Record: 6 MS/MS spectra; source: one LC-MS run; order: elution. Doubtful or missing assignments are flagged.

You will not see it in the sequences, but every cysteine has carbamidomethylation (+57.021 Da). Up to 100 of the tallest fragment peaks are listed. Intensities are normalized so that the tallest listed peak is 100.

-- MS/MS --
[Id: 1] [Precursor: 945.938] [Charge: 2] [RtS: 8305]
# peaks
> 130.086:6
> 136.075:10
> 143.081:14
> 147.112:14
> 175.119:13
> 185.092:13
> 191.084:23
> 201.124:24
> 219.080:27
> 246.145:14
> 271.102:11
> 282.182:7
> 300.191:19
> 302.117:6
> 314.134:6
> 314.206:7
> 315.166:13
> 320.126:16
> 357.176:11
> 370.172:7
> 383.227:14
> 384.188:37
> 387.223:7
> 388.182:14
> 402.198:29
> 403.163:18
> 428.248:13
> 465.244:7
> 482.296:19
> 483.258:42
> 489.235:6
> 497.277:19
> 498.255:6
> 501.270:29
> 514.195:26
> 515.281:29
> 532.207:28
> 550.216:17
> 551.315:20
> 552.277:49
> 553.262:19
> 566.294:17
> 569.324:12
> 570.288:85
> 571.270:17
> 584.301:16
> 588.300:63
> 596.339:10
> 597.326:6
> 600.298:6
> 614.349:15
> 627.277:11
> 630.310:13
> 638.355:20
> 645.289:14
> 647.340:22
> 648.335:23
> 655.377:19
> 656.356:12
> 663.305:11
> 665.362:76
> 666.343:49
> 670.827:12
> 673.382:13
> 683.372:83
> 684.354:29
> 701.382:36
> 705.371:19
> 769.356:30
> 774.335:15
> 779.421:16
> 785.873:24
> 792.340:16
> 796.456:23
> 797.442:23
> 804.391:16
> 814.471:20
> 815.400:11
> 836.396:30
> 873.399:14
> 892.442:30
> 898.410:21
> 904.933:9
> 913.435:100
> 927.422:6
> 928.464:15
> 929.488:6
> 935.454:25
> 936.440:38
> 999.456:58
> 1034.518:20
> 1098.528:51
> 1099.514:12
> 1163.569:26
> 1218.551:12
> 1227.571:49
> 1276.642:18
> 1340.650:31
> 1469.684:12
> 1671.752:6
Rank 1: SMTTELEVTEGM[+15.9949]RFDK picked at isotope +1
Certainty: 99%
Peak assignments: 130.086 y1-NH3+ | 147.112 y1+ | 191.084 a2+ | 219.080 b2+ | 302.117 b3-H2O+ | 320.126 b3+ | 403.163 b4-H2O+ | 532.207 b5-H2O+ | 550.216 b5+ | 645.289 b6-H2O+ | 663.305 b6+ | 670.827 y11++ | 705.371 y6-CH4SO+ | 769.356 y6+ | 774.335 b7-H2O+ | 785.873 y13++ | 792.340 b7+ | 836.396 y14++ | 873.399 b8-H2O+ | 898.410 y7+ | 913.435 prec-CH4SO++ | 935.454 y8-CH4SO+ | 936.440 prec-H2O++ | 999.456 y8+ | 1034.518 y9-CH4SO+ | 1098.528 y9+ | 1163.569 y10-CH4SO+ | 1227.571 y10+ | 1340.650 y11+ | 1469.684 y12+

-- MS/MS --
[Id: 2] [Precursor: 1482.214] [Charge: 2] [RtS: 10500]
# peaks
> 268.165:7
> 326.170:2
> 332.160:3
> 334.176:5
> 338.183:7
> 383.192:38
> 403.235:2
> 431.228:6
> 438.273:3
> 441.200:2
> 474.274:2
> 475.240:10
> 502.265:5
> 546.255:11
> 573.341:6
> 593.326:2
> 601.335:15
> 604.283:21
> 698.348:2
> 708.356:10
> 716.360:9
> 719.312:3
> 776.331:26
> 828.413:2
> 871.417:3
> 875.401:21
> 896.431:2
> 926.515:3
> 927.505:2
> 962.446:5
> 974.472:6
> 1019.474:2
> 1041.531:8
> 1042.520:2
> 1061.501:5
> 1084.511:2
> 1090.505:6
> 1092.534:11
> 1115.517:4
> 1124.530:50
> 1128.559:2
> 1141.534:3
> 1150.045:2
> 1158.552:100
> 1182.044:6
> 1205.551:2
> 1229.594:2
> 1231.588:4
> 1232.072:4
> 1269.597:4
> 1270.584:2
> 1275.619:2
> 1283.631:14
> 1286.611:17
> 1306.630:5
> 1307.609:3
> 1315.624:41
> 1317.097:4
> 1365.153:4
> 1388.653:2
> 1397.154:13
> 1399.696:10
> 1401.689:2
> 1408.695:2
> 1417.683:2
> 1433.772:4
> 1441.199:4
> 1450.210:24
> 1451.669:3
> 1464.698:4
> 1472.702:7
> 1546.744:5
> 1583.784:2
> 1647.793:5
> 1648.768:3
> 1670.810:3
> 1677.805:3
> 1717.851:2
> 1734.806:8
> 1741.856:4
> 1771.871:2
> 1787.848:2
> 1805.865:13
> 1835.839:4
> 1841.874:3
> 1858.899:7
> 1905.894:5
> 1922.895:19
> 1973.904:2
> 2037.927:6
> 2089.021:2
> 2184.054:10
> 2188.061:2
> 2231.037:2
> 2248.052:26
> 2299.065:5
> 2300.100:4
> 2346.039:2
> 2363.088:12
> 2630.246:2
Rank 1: GIYPAVDPLDSTSTM[+15.9949]LQP[+15.9949]AVVGDEHYR
Certainty: 45%
Could also be: none of these (55%)
Peak assignments: 268.165 int. PAV | 326.170 int. DPL | 332.160 int. YPA | 334.176 b3+ | 338.183 y2+ | 383.192 int. PAVD | 403.235 a4+ | 431.228 b4+ | 441.200 int. DPLD | 474.274 a5+ | 475.240 y3+ | 502.265 b5+ | 573.341 a6+ | 593.326 int. PAVDPL | 601.335 b6+ | 604.283 y4+ | 698.348 b7-H2O+ | 716.360 b7+ | 719.312 y5+ | 776.331 y6+ | 875.401 y7+ | 974.472 y8+ | 1041.531 b10+ | 1092.534 y20-CH4SO++ | 1115.517 y20-H2O++ | 1124.530 y20++ | 1128.559 b11+ | 1141.534 y10-NH3+ | 1150.045 y21-CH4SO++ | 1158.552 y10+ | 1182.044 y21++ | 1229.594 b12+ | 1231.588 y22++ | 1269.597 y11-NH3+ | 1283.631 y24-CH4SO++ | 1286.611 y11+ | 1306.630 y24-H2O++ | 1315.624 y24++ | 1365.153 y25-CH4SO++ | 1388.653 y25-NH3++ | 1397.154 y25++ | 1399.696 y12+ | 1417.683 b14+ | 1450.210 prec-CH4SO++ | 1546.744 y13+ | 1583.784 y14-CH4SO+ | 1647.793 y14+ | 1670.810 y15-CH4SO+ | 1677.805 b16+ | 1734.806 y15+ | 1741.856 b17-CH4SO+ | 1771.871 y16-CH4SO+ | 1787.848 b17-H2O+ | 1805.865 b17+ | 1858.899 y17-CH4SO+ | 1922.895 y17+ | 2037.927 y18+ | 2089.021 b20+ | 2184.054 y20-CH4SO+ | 2231.037 y20-NH3+ | 2248.052 y20+ | 2346.039 y21-NH3+ | 2363.088 y21+ | 2630.246 y24+

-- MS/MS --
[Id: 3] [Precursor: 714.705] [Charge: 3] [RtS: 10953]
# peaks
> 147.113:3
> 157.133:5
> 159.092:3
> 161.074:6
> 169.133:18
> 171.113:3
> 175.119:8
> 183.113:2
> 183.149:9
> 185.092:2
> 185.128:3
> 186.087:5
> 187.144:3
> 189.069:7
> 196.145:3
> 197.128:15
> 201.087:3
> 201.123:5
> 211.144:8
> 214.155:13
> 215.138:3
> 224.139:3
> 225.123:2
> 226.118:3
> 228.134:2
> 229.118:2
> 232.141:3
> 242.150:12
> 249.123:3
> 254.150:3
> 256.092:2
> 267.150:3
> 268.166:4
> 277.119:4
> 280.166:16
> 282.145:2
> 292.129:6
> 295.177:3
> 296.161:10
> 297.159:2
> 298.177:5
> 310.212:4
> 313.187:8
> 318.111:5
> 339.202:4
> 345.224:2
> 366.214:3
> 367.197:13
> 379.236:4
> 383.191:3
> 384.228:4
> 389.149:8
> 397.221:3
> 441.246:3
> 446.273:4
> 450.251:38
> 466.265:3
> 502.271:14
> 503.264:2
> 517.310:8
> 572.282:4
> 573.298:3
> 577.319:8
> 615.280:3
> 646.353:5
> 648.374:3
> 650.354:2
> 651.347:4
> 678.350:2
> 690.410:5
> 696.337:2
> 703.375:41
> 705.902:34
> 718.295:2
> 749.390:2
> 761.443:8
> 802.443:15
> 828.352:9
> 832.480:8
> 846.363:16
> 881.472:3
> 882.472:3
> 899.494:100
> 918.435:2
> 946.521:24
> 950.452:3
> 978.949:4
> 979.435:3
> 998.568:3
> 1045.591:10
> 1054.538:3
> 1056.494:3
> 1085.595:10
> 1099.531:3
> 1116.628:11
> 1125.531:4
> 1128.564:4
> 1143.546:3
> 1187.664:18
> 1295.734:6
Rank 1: GMEIADTGAPISVPVGEATLGR picked at isotope +1
Certainty: 98%
Peak assignments: 157.133 int. IA-CO | 161.074 a2+ | 169.133 int. VP-CO | 171.113 int. LG | 175.119 y1+ | 183.113 int. IS-H2O | 183.149 int. PI-CO | 185.128 int. IA | 187.144 int. TL-CO | 189.069 b2+ | 197.128 int. VP | 201.087 int. EA | 201.123 int. IS | 211.144 int. PI | 215.138 int. TL | 226.118 int. GAP | 232.141 y2+ | 254.150 int. PVG | 280.166 int. PIS-H2O | 298.177 int. PIS | 318.111 b3+ | 339.202 int. GAPI | 345.224 y3+ | 383.191 int. PVGE | 441.246 y9-H2O++ | 446.273 y4+ | 450.251 y9++ | 517.310 y5+ | 646.353 y6+ | 648.374 y13++ | 703.375 y7+ | 802.443 y8+ | 828.352 b9-H2O+ | 846.363 b9+ | 882.472 y9-NH3+ | 899.494 y9+ | 998.568 y10+ | 1056.494 b11+ | 1085.595 y11+ | 1125.531 b12-H2O+ | 1143.546 b12+ | 1295.734 y13+

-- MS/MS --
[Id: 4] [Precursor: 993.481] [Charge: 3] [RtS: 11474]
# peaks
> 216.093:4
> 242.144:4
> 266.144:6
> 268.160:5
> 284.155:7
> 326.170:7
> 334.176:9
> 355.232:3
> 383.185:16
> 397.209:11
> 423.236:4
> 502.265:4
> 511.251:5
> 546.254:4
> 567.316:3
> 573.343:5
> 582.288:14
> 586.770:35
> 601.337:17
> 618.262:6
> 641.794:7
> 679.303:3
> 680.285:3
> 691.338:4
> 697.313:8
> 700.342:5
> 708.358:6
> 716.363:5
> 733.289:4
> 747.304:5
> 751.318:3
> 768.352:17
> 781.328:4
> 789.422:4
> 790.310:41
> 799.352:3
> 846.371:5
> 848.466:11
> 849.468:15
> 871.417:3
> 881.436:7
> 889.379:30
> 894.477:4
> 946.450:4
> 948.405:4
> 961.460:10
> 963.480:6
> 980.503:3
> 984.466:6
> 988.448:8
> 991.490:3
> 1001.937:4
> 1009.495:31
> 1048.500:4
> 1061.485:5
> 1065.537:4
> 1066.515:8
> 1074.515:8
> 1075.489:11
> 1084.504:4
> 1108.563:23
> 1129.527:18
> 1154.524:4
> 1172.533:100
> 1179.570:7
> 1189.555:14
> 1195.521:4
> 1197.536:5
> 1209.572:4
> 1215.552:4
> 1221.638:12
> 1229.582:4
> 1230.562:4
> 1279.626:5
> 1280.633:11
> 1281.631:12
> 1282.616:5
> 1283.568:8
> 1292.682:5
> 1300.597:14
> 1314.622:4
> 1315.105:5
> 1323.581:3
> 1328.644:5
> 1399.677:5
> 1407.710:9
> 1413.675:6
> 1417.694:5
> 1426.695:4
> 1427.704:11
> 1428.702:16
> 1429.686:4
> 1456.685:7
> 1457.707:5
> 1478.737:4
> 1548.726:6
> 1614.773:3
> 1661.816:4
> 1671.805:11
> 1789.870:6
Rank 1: unidentified

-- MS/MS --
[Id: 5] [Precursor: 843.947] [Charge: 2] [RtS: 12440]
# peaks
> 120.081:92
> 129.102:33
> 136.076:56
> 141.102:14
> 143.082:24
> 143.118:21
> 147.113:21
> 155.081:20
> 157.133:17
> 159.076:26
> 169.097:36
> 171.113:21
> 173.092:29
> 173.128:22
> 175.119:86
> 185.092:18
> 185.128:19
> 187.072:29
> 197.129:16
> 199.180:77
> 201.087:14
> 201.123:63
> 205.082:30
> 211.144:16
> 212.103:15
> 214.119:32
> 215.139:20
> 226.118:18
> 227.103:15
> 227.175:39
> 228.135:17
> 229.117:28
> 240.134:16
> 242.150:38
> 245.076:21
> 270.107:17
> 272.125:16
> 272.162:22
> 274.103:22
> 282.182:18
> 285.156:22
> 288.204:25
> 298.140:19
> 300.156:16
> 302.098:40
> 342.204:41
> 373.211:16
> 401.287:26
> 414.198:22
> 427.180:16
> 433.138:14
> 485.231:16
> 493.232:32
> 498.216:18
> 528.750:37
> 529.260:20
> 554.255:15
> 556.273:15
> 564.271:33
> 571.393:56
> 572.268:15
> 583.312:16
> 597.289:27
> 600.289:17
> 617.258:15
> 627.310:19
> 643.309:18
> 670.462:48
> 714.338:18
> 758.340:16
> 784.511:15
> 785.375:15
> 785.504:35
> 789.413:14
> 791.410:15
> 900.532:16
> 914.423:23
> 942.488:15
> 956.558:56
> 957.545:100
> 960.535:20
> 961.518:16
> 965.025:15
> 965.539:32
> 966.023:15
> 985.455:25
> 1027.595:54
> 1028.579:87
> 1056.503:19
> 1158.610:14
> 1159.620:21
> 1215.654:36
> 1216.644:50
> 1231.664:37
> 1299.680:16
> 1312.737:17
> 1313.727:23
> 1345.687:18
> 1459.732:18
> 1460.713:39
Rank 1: LLDEGMAGDN[+0.9840]VGLLLR
Certainty: 90%
Peak assignments: 175.119 y1+ | 199.180 a2+ | 227.175 b2+ | 272.125 int. N[+0.9840]VG | 288.204 y2+ | 302.098 int. DEG | 342.204 b3+ | 401.287 y3+ | 433.138 int. DEGM | 571.393 y5+ | 670.462 y6+ | 785.504 y7+ | 900.532 y8+ | 957.545 y9+ | 1028.579 y10+ | 1159.620 y11+ | 1216.644 y12+ | 1345.687 y13+ | 1460.713 y14+

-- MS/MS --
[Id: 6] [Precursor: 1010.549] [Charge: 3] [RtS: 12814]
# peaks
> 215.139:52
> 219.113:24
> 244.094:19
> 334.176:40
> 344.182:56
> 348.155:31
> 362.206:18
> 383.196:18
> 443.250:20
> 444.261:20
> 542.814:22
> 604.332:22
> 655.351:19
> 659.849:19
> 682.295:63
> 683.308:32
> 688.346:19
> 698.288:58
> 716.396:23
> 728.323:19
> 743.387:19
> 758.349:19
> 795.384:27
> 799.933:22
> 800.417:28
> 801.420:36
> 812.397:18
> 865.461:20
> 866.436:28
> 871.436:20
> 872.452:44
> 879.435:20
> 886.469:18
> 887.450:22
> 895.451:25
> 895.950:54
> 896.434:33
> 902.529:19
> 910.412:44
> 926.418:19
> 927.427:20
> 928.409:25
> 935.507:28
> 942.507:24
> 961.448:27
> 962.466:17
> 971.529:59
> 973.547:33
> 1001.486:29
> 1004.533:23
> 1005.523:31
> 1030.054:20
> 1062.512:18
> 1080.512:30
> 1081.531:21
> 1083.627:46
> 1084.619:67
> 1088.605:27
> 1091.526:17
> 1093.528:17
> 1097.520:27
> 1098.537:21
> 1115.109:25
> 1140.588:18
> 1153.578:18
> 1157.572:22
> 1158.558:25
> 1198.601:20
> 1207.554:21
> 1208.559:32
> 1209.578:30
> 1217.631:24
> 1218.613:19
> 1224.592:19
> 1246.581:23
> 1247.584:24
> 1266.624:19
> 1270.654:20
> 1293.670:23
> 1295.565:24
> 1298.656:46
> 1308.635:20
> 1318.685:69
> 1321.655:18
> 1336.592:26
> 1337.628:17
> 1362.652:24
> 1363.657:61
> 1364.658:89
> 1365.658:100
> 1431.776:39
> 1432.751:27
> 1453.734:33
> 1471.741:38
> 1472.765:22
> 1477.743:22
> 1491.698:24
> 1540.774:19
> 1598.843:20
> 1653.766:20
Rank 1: KAMLEDIAVLTN[+0.9840]GQLITEDAGLKLENTK
Certainty: 95%
Peak assignments: 244.094 int. DAG | 344.182 int. ITE | 362.206 y3+ | 443.250 y8-NH3++ | 444.261 b4+ | 542.814 b10++ | 604.332 y5+ | 659.849 y12++ | 688.346 b6+ | 716.396 y13++ | 743.387 b14++ | 799.933 b15++ | 801.420 b7+ | 865.461 y16++ | 872.452 b8+ | 902.529 y8+ | 971.529 b9+ | 1004.533 prec-H2O+++ | 1030.054 y19++ | 1084.619 b10+ | 1088.605 y10+ | 1115.109 y21++ | 1140.588 b22-H2O++ | 1217.631 y11+ | 1293.670 y24++ | 1318.685 y12+ | 1431.776 y13+ | 1598.843 b15+

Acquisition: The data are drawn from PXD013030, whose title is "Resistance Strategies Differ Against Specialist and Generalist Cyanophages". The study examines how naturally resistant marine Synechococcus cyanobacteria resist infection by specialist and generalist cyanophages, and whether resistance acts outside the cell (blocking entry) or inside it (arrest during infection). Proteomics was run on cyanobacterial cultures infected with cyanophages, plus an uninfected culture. Experimental condition: organism: Synechococcus; treatment: cyanophage infection. The protein sample was treated with trypsin for digestion. MS instrument: Q Exactive | fragmentation: HCD.